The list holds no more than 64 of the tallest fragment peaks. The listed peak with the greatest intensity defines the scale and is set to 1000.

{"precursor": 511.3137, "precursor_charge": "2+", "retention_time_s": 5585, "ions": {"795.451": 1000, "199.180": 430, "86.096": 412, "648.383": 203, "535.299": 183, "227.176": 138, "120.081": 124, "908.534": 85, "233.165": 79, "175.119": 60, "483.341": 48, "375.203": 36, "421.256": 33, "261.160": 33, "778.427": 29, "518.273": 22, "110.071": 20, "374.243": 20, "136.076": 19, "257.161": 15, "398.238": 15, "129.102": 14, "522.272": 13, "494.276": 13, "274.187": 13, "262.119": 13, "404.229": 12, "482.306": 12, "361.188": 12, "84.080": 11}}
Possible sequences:
1. ILFLGGFVR (confidence 0.99)
Modified residues: none | Formula: C51H80N12O10 | Mass error: +0.8 ppm | Share of listed intensity explained: 95% | Cleavages seen: 7 of 8 | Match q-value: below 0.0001 | From protein: PUB domain-containing protein (TGME49_271380, S8F1L6) | Residues: 859-867 | Protein's organism: Toxoplasma gondii | Neutral mass: 1020.613 Da
Peak assignments: Imm-L/I (86.10), Imm-F (120.08), y1 (175.12), a2 (199.18), b2 (227.18), int. LF-CO (233.17), y2-NH3 (257.16), int. LF (261.16), int. GGF (262.12), y2 (274.19), int. GGFV (361.19), b3 (374.24), int. FLGG (375.20), y3-NH3 (404.23), y3 (421.26), y5-NH3 (518.27), y5 (535.30), y6 (648.38), y7-NH3 (778.43), y7 (795.45), y8 (908.53)

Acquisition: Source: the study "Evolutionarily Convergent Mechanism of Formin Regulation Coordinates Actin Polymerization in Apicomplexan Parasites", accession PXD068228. Organism of origin: Toxoplasma gondii ME49. Digestion enzyme: trypsin. The spectra were recorded on Orbitrap Eclipse.